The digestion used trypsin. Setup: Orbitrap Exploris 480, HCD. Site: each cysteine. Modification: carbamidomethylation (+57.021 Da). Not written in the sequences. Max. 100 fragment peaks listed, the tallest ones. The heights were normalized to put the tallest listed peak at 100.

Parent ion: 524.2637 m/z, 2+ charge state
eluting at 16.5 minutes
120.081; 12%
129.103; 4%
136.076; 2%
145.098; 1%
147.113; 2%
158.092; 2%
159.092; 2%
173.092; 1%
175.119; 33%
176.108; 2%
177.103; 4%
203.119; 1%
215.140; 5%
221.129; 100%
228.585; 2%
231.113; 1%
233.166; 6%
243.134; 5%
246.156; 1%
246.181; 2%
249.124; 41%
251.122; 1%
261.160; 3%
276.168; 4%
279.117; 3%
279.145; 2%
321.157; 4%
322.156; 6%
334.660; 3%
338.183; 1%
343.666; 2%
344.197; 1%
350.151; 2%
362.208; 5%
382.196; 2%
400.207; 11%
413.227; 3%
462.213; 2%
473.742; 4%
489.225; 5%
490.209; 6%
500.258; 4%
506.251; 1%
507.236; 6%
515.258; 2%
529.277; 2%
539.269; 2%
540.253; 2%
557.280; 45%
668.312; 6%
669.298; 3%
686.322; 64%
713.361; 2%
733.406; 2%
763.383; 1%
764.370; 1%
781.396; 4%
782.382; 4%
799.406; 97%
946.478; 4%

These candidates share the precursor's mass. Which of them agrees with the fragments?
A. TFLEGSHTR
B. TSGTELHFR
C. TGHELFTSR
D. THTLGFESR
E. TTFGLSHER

The peptide is TFLEGSHTR (A).

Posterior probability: 0.99
Peaks accounted for:
m/z 175.12: y1
m/z 276.17: y2
m/z 413.23: y3
m/z 500.26: y4
m/z 557.28: y5
m/z 279.15: y5++
m/z 686.32: y6
m/z 343.67: y6++
m/z 799.41: y7
m/z 400.21: y7++
m/z 946.48: y8
m/z 473.74: y8++
m/z 249.12: b2
m/z 362.21: b3
m/z 158.09: y1-NH3
m/z 539.27: y5-H2O
m/z 540.25: y5-NH3
m/z 668.31: y6-H2O
m/z 669.30: y6-NH3
m/z 334.66: y6-H2O++
m/z 781.40: y7-H2O
m/z 782.38: y7-NH3
m/z 231.11: b2-H2O
m/z 344.20: b3-H2O
m/z 221.13: a2
m/z 515.26: precursor-H2O++
m/z 215.14: int LE-CO
m/z 233.17: int FL-CO
m/z 243.13: int LE
m/z 261.16: int FL
m/z 120.08: F immonium